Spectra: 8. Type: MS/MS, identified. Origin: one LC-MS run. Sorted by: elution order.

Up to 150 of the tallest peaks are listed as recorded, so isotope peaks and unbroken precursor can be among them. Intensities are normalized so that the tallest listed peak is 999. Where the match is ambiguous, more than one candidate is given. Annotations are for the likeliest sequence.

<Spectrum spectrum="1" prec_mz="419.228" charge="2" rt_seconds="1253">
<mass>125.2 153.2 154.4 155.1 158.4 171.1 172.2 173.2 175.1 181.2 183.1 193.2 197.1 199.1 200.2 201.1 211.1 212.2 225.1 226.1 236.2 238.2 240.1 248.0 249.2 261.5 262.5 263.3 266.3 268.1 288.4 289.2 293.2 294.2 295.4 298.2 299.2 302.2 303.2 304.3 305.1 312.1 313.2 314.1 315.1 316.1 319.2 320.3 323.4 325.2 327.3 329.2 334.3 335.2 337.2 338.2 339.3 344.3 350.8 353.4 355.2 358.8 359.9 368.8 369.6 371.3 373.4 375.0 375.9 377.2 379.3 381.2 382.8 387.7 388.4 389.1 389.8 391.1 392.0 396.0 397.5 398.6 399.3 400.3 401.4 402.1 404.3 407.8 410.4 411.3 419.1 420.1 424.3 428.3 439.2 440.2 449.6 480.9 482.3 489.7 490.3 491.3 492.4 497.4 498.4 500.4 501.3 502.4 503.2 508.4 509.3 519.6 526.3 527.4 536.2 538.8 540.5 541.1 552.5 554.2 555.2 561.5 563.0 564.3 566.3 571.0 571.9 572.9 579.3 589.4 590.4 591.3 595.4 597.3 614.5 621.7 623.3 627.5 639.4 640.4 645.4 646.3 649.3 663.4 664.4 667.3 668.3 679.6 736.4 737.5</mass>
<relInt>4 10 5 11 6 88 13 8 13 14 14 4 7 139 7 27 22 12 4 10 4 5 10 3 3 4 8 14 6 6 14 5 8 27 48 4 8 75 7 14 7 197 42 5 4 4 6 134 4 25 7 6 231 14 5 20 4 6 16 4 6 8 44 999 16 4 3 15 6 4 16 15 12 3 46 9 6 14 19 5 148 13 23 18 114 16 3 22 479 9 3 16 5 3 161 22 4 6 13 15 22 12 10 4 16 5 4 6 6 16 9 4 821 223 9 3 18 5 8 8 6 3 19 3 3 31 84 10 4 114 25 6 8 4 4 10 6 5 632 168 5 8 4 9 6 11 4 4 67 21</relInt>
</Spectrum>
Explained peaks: [(439.2, "y(3)"), (526.3, "y(4)"), (639.4, "y(5)"), (736.4, "y(6)"), (368.8, "y(6) 2+"), (199.1, "b(2)"), (312.1, "b(3)"), (399.3, "b(4)"), (294.2, "b(3)-H2O"), (171.1, "a(2)"), (320.3, "y(5) 2+ or y(2)-H2O"), (410.4, "prec-H2O 2+"), (440.2, "y(3) isotope"), (527.4, "y(4) isotope"), (640.4, "y(5) isotope"), (737.5, "y(6) isotope")]
Matches:
* TPISTYR (0.99)

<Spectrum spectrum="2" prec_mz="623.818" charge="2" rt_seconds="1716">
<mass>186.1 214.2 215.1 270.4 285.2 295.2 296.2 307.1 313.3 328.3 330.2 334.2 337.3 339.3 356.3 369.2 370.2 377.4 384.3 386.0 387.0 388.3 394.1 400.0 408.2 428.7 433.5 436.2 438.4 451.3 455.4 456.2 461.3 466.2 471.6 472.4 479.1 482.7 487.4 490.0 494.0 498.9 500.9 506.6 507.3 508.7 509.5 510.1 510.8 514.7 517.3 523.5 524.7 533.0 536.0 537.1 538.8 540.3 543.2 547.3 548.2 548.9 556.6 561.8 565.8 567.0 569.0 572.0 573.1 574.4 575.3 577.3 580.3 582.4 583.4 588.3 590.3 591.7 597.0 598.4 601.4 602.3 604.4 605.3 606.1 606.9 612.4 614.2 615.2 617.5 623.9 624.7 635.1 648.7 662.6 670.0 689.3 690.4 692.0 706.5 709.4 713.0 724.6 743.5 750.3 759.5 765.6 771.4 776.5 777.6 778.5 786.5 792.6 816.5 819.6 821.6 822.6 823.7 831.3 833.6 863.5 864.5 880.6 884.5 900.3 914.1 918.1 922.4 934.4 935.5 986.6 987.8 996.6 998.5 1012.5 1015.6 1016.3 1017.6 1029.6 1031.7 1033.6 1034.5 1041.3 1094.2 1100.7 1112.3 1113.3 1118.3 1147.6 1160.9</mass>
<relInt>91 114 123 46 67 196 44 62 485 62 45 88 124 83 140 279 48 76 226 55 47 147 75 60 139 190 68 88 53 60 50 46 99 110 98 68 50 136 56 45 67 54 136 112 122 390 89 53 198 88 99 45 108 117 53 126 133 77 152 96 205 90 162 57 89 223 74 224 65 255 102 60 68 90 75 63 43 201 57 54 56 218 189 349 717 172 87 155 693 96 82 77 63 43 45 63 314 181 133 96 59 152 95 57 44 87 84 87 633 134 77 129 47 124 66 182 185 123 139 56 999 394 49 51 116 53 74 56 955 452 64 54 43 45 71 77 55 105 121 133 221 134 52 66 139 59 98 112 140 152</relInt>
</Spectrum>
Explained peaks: [(388.3, "y(4)"), (574.4, "y(6)"), (689.3, "y(7)"), (776.5, "y(8)"), (863.5, "y(9)"), (934.4, "y(10)"), (1033.6, "y(11)"), (517.3, "y(11) 2+"), (1147.6, "y(12)"), (214.2, "b(2)"), (313.3, "b(3)"), (384.3, "b(4)"), (1029.6, "b(11)"), (1015.6, "y(11)-H2O"), (295.2, "b(3)-H2O"), (540.3, "b(6)-H2O"), (1012.5, "b(11)-NH3"), (186.1, "a(2)"), (285.2, "a(3)"), (356.3, "a(4)"), (615.2, "prec-H2O 2+"), (575.3, "y(6) isotope"), (690.4, "y(7) isotope"), (777.6, "y(8) isotope"), (864.5, "y(9) isotope"), (935.5, "y(10) isotope"), (1034.5, "y(11) isotope")]
Matches:
* VNVASSDADGLAK (0.99)

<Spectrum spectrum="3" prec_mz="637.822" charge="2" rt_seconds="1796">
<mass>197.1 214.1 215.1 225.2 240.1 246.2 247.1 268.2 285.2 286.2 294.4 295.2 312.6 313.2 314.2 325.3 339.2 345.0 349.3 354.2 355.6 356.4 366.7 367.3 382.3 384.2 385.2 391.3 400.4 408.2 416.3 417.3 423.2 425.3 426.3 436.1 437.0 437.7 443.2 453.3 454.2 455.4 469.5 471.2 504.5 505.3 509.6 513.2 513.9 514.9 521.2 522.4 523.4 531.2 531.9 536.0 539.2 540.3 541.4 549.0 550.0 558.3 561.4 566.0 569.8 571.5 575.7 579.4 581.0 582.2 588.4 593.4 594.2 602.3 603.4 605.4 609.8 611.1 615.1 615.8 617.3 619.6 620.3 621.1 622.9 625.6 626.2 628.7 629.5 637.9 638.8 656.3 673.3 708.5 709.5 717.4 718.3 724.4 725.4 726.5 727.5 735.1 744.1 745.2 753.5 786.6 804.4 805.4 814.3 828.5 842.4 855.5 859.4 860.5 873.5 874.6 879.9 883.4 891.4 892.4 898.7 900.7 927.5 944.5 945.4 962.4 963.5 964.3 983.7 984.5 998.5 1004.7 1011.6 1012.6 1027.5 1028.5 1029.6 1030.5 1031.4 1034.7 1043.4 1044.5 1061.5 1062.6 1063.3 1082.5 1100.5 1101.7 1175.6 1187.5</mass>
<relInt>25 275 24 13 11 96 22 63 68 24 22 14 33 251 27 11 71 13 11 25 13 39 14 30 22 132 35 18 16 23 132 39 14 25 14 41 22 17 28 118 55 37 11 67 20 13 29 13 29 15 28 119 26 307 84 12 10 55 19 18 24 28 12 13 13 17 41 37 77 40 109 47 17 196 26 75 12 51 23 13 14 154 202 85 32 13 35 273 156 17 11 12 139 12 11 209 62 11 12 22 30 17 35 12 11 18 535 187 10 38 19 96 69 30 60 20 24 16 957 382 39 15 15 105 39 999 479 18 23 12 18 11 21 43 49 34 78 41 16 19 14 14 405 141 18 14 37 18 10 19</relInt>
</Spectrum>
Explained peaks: [(246.2, "y(2)"), (416.3, "y(4)"), (531.2, "y(5)"), (602.3, "y(6)"), (717.4, "y(7)"), (804.4, "y(8)"), (891.4, "y(9)"), (962.4, "y(10)"), (1061.5, "y(11)"), (588.4, "y(12) 2+"), (214.1, "b(2)"), (313.2, "b(3)"), (384.2, "b(4)"), (471.2, "b(5)"), (558.3, "b(6)"), (673.3, "b(7)"), (859.4, "b(9)"), (1029.6, "b(11)"), (1100.5, "b(12)"), (873.5, "y(9)-H2O"), (944.5, "y(10)-H2O"), (522.4, "y(11)-H2O 2+"), (197.1, "b(2)-NH3"), (367.3, "b(4)-NH3"), (453.3, "b(5)-H2O"), (540.3, "b(6)-H2O"), (1011.6, "b(11)-H2O"), (1012.6, "b(11)-NH3"), (285.2, "a(3)"), (443.2, "a(5)"), (628.7, "prec-H2O 2+"), (385.2, "b(4) isotope"), (417.3, "y(4) isotope"), (541.4, "b(6)-H2O isotope"), (603.4, "y(6) isotope"), (718.3, "y(7) isotope"), (805.4, "y(8) isotope"), (860.5, "b(9) isotope"), (874.6, "y(9)-H2O isotope"), (892.4, "y(9) isotope"), (963.5, "y(10) isotope"), (1030.5, "b(11) isotope"), (1062.6, "y(11) isotope")]
Matches:
* VNVASSDADGLAR (0.99)

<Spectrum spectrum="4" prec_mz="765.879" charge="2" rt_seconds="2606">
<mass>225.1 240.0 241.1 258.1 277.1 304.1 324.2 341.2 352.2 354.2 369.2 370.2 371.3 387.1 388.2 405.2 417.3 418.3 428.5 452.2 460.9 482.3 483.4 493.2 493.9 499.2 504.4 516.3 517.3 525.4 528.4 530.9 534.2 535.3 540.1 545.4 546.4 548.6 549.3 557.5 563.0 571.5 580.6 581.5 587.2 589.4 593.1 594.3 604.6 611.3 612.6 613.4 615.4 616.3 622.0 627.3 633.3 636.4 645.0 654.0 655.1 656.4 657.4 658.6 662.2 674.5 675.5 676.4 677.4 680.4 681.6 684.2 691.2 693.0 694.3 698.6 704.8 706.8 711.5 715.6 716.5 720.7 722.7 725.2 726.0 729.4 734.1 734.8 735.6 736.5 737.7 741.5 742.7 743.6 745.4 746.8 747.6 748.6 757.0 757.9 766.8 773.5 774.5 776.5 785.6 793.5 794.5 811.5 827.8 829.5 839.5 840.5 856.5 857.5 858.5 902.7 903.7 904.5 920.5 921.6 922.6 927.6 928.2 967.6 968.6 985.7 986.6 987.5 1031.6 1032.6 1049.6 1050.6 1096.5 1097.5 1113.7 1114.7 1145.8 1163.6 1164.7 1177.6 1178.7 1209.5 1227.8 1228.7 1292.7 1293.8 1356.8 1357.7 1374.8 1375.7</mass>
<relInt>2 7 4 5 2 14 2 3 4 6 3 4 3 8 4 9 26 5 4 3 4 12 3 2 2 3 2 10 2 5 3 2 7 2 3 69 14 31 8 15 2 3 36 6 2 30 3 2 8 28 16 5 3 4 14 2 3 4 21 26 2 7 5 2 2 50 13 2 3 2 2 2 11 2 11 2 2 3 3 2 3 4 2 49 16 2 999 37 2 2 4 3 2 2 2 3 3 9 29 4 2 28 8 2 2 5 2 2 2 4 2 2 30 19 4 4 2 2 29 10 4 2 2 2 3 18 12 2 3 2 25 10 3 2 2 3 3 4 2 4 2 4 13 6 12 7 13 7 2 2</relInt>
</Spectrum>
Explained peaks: [(417.3, "y(3)"), (545.4, "y(4)"), (674.5, "y(5)"), (773.5, "y(6)"), (920.5, "y(7)"), (1049.6, "y(8)"), (589.4, "y(9) 2+"), (654.0, "y(10) 2+"), (611.3, "b(5)"), (645.0, "y(10)-H2O 2+"), (757.0, "prec-H2O 2+"), (418.3, "y(3) isotope"), (546.4, "y(4) isotope"), (675.5, "y(5) isotope"), (774.5, "y(6) isotope"), (921.6, "y(7) isotope"), (1050.6, "y(8) isotope")]
Matches:
* (pyro)-QIEQEM(ox)VEKLER (0.99)

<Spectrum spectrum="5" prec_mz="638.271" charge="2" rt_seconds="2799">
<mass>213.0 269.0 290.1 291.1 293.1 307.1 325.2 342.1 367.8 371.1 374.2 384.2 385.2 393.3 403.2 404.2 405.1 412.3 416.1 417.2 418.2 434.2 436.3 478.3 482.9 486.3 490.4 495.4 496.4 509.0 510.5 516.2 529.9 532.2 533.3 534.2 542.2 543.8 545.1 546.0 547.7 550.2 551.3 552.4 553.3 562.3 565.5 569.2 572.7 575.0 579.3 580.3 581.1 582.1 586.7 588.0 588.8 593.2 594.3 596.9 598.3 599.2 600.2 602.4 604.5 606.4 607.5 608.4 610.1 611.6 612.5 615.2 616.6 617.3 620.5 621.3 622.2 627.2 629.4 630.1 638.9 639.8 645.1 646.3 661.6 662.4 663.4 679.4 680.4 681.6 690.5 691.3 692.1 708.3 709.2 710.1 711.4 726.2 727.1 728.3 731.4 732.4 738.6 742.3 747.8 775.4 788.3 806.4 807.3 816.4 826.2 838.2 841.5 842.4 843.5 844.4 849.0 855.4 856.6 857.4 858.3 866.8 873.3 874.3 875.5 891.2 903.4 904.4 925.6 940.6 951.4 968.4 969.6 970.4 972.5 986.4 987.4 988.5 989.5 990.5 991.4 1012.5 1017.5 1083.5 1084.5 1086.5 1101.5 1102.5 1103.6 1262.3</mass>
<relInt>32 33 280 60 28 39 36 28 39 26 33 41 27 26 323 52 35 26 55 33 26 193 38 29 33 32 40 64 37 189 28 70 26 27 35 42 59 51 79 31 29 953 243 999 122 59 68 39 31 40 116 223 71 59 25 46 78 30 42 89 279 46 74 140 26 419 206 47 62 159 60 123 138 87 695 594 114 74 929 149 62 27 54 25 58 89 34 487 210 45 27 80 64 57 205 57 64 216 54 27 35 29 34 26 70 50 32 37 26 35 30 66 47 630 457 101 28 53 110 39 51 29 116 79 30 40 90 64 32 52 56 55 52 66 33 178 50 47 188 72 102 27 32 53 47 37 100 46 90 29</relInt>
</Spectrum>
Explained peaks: [(290.1, "y(2)"), (403.2, "y(3)"), (550.2, "y(4)"), (679.4, "y(5)"), (842.4, "y(6)"), (989.5, "y(7)"), (1103.6, "y(8)"), (552.4, "y(8) 2+"), (434.2, "b(4)"), (726.2, "b(6)"), (873.3, "b(7)"), (986.4, "b(8)"), (1101.5, "b(9)"), (533.3, "y(4)-NH3"), (662.4, "y(5)-NH3"), (1086.5, "y(8)-NH3"), (269.0, "b(3)-H2O"), (416.1, "b(4)-H2O"), (580.3, "b(5)-NH3"), (708.3, "b(6)-H2O"), (709.2, "b(6)-NH3"), (968.4, "b(8)-H2O"), (1083.5, "b(9)-H2O"), (629.4, "prec-H2O 2+"), (404.2, "y(3) isotope"), (551.3, "y(4) isotope"), (581.1, "b(5)-NH3 isotope"), (663.4, "y(5)-NH3 isotope"), (680.4, "y(5) isotope"), (710.1, "b(6)-NH3 isotope"), (727.1, "b(6) isotope"), (874.3, "b(7) isotope"), (987.4, "b(8) isotope"), (990.5, "y(7) isotope"), (1102.5, "b(9) isotope")]
Matches:
* GDNM(ox)YEFLDR (0.99)

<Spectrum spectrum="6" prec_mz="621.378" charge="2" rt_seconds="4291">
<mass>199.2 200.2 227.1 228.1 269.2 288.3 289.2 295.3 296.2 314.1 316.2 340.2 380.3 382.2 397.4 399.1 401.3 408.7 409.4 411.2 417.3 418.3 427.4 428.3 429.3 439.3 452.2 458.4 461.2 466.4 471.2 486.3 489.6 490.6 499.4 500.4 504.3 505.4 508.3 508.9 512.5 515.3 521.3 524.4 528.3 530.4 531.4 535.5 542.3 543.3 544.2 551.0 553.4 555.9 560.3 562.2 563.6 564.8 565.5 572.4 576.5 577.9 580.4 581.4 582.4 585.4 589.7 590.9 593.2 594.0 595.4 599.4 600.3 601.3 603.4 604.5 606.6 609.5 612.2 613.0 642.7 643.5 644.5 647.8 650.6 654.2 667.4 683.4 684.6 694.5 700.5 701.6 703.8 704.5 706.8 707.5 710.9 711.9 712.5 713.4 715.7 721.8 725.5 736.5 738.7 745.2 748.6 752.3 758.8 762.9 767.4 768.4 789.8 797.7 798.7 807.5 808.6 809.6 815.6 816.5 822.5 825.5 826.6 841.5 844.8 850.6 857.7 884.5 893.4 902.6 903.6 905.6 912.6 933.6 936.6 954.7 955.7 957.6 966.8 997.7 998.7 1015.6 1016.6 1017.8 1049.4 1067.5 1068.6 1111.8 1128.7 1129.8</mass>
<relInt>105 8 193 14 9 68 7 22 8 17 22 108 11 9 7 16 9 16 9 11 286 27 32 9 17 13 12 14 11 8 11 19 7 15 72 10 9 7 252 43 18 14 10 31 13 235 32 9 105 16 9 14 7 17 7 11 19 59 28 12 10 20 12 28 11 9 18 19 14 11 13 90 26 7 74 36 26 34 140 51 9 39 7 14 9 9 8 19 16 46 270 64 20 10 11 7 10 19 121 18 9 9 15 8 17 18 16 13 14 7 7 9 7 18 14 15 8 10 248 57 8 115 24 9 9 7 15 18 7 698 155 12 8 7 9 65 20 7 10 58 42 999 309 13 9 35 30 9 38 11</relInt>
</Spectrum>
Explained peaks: [(288.3, "y(2)"), (417.3, "y(3)"), (530.4, "y(4)"), (643.5, "y(5)"), (700.5, "y(6)"), (815.6, "y(7)"), (902.6, "y(8)"), (1015.6, "y(9)"), (508.3, "y(9) 2+"), (1128.7, "y(10)"), (564.8, "y(10) 2+"), (227.1, "b(2)"), (340.2, "b(3)"), (427.4, "b(4)"), (542.3, "b(5)"), (599.4, "b(6)"), (712.5, "b(7)"), (825.5, "b(8)"), (954.7, "b(9)"), (997.7, "y(9)-H2O"), (499.4, "y(9)-H2O 2+"), (524.4, "b(5)-H2O"), (581.4, "b(6)-H2O"), (694.5, "b(7)-H2O"), (199.2, "a(2)"), (612.2, "prec-H2O 2+"), (418.3, "y(3) isotope"), (428.3, "b(4) isotope"), (531.4, "y(4) isotope"), (543.3, "b(5) isotope"), (582.4, "b(6)-H2O isotope"), (600.3, "b(6) isotope"), (644.5, "y(5) isotope"), (701.6, "y(6) isotope"), (713.4, "b(7) isotope"), (816.5, "y(7) isotope"), (826.6, "b(8) isotope"), (903.6, "y(8) isotope"), (955.7, "b(9) isotope"), (1016.6, "y(9) isotope"), (1129.8, "y(10) isotope")]
Matches:
* ILLSDGLIELR (0.99)

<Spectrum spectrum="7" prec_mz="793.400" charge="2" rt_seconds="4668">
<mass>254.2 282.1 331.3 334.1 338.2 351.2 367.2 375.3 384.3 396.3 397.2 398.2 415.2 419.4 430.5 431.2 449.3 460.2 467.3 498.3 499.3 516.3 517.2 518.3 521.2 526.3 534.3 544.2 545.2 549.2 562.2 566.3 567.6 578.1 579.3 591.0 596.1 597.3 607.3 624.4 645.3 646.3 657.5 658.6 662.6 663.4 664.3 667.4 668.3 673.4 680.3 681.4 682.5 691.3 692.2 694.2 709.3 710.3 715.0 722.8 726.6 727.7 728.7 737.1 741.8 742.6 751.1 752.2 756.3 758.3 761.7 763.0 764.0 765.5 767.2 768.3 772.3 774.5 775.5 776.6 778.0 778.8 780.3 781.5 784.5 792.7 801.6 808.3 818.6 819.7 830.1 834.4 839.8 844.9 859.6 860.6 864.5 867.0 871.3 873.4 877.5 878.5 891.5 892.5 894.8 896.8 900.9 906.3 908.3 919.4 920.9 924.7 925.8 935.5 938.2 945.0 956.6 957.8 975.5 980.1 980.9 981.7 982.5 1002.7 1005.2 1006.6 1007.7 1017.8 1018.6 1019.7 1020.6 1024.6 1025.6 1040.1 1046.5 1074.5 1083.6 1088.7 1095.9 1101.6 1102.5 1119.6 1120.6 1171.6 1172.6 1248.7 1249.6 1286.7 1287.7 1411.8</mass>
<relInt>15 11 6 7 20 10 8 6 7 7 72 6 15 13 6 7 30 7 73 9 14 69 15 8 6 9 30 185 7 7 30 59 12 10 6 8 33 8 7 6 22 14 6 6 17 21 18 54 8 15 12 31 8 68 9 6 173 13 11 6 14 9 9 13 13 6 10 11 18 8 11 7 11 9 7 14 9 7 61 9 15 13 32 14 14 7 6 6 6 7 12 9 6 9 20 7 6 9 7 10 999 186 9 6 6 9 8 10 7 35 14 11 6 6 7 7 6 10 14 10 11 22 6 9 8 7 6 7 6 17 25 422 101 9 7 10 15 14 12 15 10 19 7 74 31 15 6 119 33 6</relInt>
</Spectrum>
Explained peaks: [(467.3, "y(3)"), (566.3, "y(4)"), (667.4, "y(5)"), (877.5, "y(7)"), (1024.6, "y(8)"), (1171.6, "y(9)"), (1286.7, "y(10)"), (562.2, "b(5)"), (709.3, "b(6)"), (919.4, "b(8)"), (1020.6, "b(9)"), (449.3, "y(3)-H2O"), (397.2, "b(4)-H2O"), (544.2, "b(5)-H2O"), (691.3, "b(6)-H2O"), (534.3, "a(5)"), (681.4, "a(6)"), (398.2, "b(4)-H2O isotope"), (545.2, "b(5)-H2O isotope"), (668.3, "y(5) isotope"), (692.2, "b(6)-H2O isotope"), (710.3, "b(6) isotope"), (878.5, "y(7) isotope"), (1025.6, "y(8) isotope"), (1172.6, "y(9) isotope"), (1287.7, "y(10) isotope")]
Matches:
* EGIDFFPLTVEYR (0.99)

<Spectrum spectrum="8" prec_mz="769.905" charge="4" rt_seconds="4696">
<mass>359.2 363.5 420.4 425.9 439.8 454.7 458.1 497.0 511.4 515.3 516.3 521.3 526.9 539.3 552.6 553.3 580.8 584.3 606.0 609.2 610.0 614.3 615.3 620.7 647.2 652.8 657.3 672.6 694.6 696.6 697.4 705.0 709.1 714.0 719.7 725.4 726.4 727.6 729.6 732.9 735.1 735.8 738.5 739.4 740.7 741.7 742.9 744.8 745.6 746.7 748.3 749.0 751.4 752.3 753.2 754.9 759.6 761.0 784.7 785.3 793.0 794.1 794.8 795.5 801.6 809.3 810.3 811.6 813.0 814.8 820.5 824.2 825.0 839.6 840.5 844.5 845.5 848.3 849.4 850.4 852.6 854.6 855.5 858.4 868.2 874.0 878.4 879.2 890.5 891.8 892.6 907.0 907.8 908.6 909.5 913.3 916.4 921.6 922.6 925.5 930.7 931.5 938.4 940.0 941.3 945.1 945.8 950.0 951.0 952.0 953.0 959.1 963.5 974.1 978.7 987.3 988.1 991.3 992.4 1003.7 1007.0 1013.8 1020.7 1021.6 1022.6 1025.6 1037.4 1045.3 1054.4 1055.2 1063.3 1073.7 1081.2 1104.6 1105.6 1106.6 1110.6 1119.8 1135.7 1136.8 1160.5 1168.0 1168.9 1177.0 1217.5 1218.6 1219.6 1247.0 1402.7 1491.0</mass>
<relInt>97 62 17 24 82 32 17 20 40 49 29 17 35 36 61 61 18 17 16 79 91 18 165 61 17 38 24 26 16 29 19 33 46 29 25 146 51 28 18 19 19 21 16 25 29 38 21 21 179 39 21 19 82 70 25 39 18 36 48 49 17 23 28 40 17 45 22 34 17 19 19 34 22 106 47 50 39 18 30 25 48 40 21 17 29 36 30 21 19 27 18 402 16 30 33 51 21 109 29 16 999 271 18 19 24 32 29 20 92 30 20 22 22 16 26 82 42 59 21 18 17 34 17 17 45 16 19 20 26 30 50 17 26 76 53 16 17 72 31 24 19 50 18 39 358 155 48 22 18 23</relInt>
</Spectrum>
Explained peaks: [(359.2, "y(3)"), (515.3, "y(5)"), (725.4, "y(7)"), (839.6, "y(8)"), (745.6, "y(14) 2+"), (930.7, "y(18) 2+"), (987.3, "y(19) 2+"), (844.5, "b(7)"), (1104.6, "b(9)"), (1217.5, "b(10)"), (921.6, "y(18)-H2O 2+"), (726.4, "y(7) isotope"), (840.5, "y(8) isotope"), (1105.6, "b(9) isotope"), (1218.6, "b(10) isotope")]
Matches:
* ILPEEDM(ox)PYLPDGTPVEIVLNPLGVPSR (0.90)

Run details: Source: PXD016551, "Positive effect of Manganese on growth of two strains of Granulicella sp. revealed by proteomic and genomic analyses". Species sampled: Granulicella sp. The study tests how manganese, the trace element that best enhanced growth, changes the cytosolic proteome of two Acidobacteria strains (Granulicella sp. 5B5 and WH15) isolated from decaying wood. Cultures grown in PSYL5 medium with MnCl2 or without trace elements were harvested at day 4 in triplicate, and protein lanes were cut into gel slices for LC-MS/MS. Conditions of this sample: strain: WH15; genome: CP042596; material: cells (cytosolic protein extract); time: day 4 of growth; medium: PSYL5 medium. The proteins underwent trypsin digestion. MS/MS on LTQ Orbitrap Velos, fragmentation by CID. Fragments were measured at unit resolution, so match them within 0.5 m/z.